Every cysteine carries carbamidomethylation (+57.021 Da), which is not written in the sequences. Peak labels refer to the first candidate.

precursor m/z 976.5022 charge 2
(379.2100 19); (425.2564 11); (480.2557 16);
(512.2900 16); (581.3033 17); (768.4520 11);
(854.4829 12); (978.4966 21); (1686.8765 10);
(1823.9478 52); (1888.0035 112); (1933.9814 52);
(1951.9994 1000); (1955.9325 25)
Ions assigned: b4 at 379.2100, y3 at 425.2564, b5 at 480.2557, y4 at 512.2900, b6 at 581.3033, y8 at 854.4829, y15 at 1686.8765, y16 at 1823.9478, prec at 1951.9994
Proposed sequence: GAHLTTQEM(ox)LSALASHIR
Certainty: high
Other contenders: none close
Chemical formula: C82H138N26O27S
Calculated monoisotopic mass: 1950.9945 Da
Error: -2.4 ppm
From protein: Large ribosomal subunit protein mL53 (Mrpl53, Q9D1H8)
Location: 78-95
Observed mass: 1950.990 Da
Order taken from the database: G1-A2, Q7-L10, S11-A14, H16-R18

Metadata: Organism of origin: Mus musculus. Proteolysis was carried out with trypsin. Instrument: timsTOF Pro. These are deconvoluted peaks, so an ion of higher charge, the precursor included, can appear at its 1+ m/z.